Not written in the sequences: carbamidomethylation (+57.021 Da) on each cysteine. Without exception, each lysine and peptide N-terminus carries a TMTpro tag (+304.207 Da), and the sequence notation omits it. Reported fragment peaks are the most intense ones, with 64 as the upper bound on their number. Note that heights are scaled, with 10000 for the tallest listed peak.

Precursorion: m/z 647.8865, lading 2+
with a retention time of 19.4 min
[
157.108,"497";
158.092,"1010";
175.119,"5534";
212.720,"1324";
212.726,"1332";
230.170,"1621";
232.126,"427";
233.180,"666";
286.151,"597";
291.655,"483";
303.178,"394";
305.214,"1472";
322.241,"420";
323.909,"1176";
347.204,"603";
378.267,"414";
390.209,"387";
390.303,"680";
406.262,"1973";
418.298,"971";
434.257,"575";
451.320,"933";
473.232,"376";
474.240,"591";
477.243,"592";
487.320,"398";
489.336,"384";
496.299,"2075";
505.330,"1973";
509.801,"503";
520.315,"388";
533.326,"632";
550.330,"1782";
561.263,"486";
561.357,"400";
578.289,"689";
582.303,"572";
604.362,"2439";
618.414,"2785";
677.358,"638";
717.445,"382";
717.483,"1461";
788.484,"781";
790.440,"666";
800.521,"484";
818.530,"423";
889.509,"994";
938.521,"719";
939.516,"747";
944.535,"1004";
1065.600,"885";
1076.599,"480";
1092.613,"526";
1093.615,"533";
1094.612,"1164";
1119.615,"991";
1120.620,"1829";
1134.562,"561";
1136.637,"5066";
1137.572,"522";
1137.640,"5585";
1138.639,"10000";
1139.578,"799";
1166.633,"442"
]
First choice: TVIVTSSQR (99%)
PTMs: only the fixed ones | Monoisotopic mass: 1293.7577 Da | Error: +0.6 ppm | Bonds covered: 8 of 8 | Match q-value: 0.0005 | Order not fixed by the main ion series: none
Labelled peaks: 157.11 y1-H2O, 158.09 y1-NH3, 175.12 y1, 286.15 y2-NH3, 303.18 y2, 305.21 cleaved tag, 378.27 a1, 390.21 y3, 406.26 b1, 477.24 y4, 487.32 b2-H2O, 505.33 b2, 561.26 y5-NH3, 578.29 y5, 618.41 b3, 677.36 y6, 717.48 b4, 790.44 y7, 800.52 b5-H2O, 818.53 b5, 889.51 y8

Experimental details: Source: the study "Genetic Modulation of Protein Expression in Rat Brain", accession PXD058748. The sample comes from Rattus norvegicus. Brain proteomes of two parental rat strains and 29 HXB/BXH recombinant inbred strains were profiled by TMT-based proteomics to map genetic regulation of protein expression. Runs are fractions of pooled TMT-labelled samples, so individual strains are mixed within each run. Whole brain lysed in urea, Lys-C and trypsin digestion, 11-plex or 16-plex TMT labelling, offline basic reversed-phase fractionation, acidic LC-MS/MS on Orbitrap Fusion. Conditions of this sample: material: whole brain. The digesting enzyme was trypsin. The mass spectrometer used was Orbitrap Fusion, with HCD as the fragmentation method.